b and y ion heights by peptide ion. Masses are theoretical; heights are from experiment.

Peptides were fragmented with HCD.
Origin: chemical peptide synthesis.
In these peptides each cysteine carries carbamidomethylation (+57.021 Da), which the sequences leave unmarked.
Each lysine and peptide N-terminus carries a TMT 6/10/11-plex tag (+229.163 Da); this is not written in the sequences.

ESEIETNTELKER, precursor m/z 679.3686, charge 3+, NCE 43
  575.287	100 (b3)
  175.119	94 (y1)
  359.213	50 (b1)
  331.213	41 (y3++)
  688.371	39 (b4)
  817.414	31 (b5)
  446.245	27 (b2)
  387.755	20 (y4++)
  304.162	12 (y2)
  610.346	10 (y8++)
  918.462	9 (b6)
  774.503	8 (y4)
  931.493	6 (b12++)
  1219.684	6 (y8)
  502.801	5 (y6++)
  661.419	5 (y3)
  731.409	5 (y10++)
  839.446	5 (y12++)
  1004.594	5 (y6)
  1032.505	5 (b7)
  1118.637	5 (y7)
  452.277	4 (y5++)
  903.546	4 (y5)
  1348.727	4 (y9)
  559.822	3 (y7++)
  674.867	3 (y9++)
  795.930	2 (y11++)
  1262.595	2 (b9)
  1133.552	1 (b8)

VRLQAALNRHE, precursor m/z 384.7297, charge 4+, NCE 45
  363.745	100 (b4++)
  243.174	54 (b2++)
  285.119	38 (y2)
  399.263	35 (b5++)
  148.060	31 (y1)
  434.782	30 (b6++)
  555.263	29 (y4)
  329.239	26 (b1)
  598.424	18 (b3)
  299.716	16 (b3++)
  548.345	12 (b8++)
  668.347	11 (y5)
  726.482	11 (b4)
  797.519	11 (b5)
  441.220	10 (y3)
  491.324	8 (b7++)
  739.385	5 (y6)
  868.557	5 (b6)
  485.340	4 (b2)
  334.677	2 (y5++)

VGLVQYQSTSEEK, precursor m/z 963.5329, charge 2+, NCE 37
  499.344	100 (b3)
  386.260	62 (b2)
  598.413	62 (b4)
  726.471	62 (b5)
  376.276	49 (y1)
  329.239	41 (b1)
  909.473	38 (y6)
  505.318	35 (y2)
  721.393	27 (y4)
  1200.595	25 (y8)
  889.534	21 (b6)
  822.441	20 (y5)
  1037.531	20 (y7)
  1328.653	19 (y9)
  1017.593	18 (b7)
  634.361	14 (y3)
  1427.722	11 (y10)
  1597.827	11 (y12)
  1104.625	8 (b8)
  1205.673	4 (b9)
  1421.747	4 (b11)
  1550.790	4 (b12)
  1292.705	3 (b10)
  1540.806	2 (y11)

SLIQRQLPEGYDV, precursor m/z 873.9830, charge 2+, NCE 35
  815.444	100 (b12++)
  647.888	44 (b9++)
  679.293	28 (y6)
  676.398	23 (b10++)
  534.840	18 (b7++)
  757.930	18 (b11++)
  478.298	17 (b6++)
  671.429	17 (b4)
  430.286	15 (b2)
  1068.673	15 (b7)
  543.370	12 (b3)
  827.530	11 (b5)
  233.113	10 (y2)
  955.589	9 (b6)
  583.366	7 (b8++)
  1317.680	6 (y11)
  1204.596	4 (y10)

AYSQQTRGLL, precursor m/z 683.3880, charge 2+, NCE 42
  301.207	100 (b1)
  679.361	61 (b4)
  551.303	55 (b3)
  464.271	51 (b2)
  807.420	44 (b5)
  1065.569	31 (y9)
  532.788	30 (b7++)
  902.505	27 (y8)
  533.288	22 (y9++)
  908.468	19 (b6)
  561.299	14 (b8++)
  559.356	13 (y5)
  458.309	11 (y4)
  815.473	11 (y7)
  617.841	10 (b9++)
  687.415	10 (y6)
  132.102	8 (y1)
  302.207	8 (y3)
  245.186	7 (y2)

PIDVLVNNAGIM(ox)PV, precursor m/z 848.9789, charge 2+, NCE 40
  767.486	100 (b5)
  555.334	97 (b3)
  215.139	93 (y2)
  654.402	74 (b4)
  866.555	54 (b6)
  980.598	21 (b7)
  1222.699	20 (b10)
  440.307	17 (b2)
  1094.641	17 (b8)
  362.174	14 (y3)
  1165.678	8 (b9)

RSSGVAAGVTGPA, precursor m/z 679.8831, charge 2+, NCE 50
  187.108	100 (y2)
  394.235	19 (b6++)
  458.264	17 (b8++)
  244.129	15 (y3)
  429.753	15 (b7++)
  915.521	13 (b8)
  386.271	8 (b1)
  787.462	8 (b6)
  716.425	7 (b5)
  617.357	5 (b4)
  858.500	5 (b7)
  507.798	1 (b9++)
  558.322	1 (b10++)
  560.335	1 (b3)

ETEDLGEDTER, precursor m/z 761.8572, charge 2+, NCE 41
  704.330	100 (b4)
  175.119	83 (y1)
  405.209	81 (y3)
  819.384	65 (y7)
  359.213	36 (b1)
  874.436	23 (b6)
  1118.505	20 (b8)
  520.236	18 (y4)
  589.303	18 (b3)
  817.414	17 (b5)
  1164.501	15 (y10)
  460.260	13 (b2)
  934.411	11 (y8)
  1003.478	11 (b7)
  304.162	10 (y2)
  706.300	10 (y6)
  1348.595	9 (b10)
  1063.454	4 (y9)
  649.279	3 (y5)
  1219.553	2 (b9)

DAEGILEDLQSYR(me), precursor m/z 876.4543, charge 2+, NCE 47
  345.197	100 (b1)
  602.298	94 (b4)
  189.135	60 (y1)
  715.382	56 (b5)
  545.277	46 (b3)
  680.373	32 (y5)
  416.234	30 (b2)
  1072.536	21 (b8)
  828.466	13 (b6)
  352.198	8 (y2)
  439.230	6 (y3)
  957.509	5 (b7)
  567.289	4 (y4)
  795.400	4 (y6)
  924.442	2 (y7)
  1037.526	2 (y8)
  1207.632	2 (y10)
  1407.711	2 (y12)

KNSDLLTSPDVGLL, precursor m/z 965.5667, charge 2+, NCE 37
  765.432	100 (b10++)
  615.877	81 (b7++)
  659.393	60 (b8++)
  903.530	60 (b4)
  1129.698	29 (b6)
  1016.614	26 (b5)
  587.428	19 (b1)
  843.477	14 (b12++)
  1230.746	14 (b7)
  245.186	12 (y2)
  613.356	12 (y6)
  814.967	10 (b11++)
  1317.778	10 (b8)
  701.471	7 (b2)
  132.102	5 (y1)
  788.503	5 (b3)
  302.207	2 (y3)
  401.276	2 (y4)
  1529.858	2 (b10)

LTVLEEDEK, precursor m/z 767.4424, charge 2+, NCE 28
  505.318	100 (y2)
  1029.567	64 (b7)
  343.254	57 (b1)
  376.276	36 (y1)
  1191.631	35 (y8)
  444.302	33 (b2)
  991.515	33 (y6)
  543.370	31 (b3)
  656.454	31 (b4)
  749.388	27 (y4)
  785.497	26 (b5)
  878.430	25 (y5)
  620.345	19 (y3)
  1158.609	18 (b8)
  914.540	15 (b6)
  1090.583	15 (y7)

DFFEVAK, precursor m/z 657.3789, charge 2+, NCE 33
  768.377	100 (b4)
  376.276	97 (y1)
  345.197	95 (b1)
  969.561	80 (y6)
  867.445	75 (b5)
  447.313	69 (y2)
  546.381	64 (y3)
  822.492	61 (y5)
  938.482	55 (b6)
  492.266	49 (b2)
  675.424	49 (y4)
  639.334	35 (b3)

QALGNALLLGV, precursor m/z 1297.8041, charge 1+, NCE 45
  358.229	100 (b1)
  429.266	59 (b2)
  713.414	39 (b5)
  401.276	22 (y4)
  542.350	20 (b3)
  599.371	19 (b4)
  514.360	9 (y5)
  784.451	9 (b6)
  756.461	6 (y8)
  897.536	1 (b7)

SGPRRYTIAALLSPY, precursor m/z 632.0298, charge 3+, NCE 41
  279.134	100 (y2)
  651.878	51 (b10++)
  708.420	31 (b11++)
  616.359	23 (b9++)
  366.166	8 (y3)
  764.962	7 (b12++)
  182.081	6 (y1)
  580.841	5 (b8++)
  317.202	2 (b1)
  392.243	2 (b5++)
  524.298	2 (b7++)
  808.478	2 (b13++)
  374.224	1 (b2)
  634.356	1 (y11++)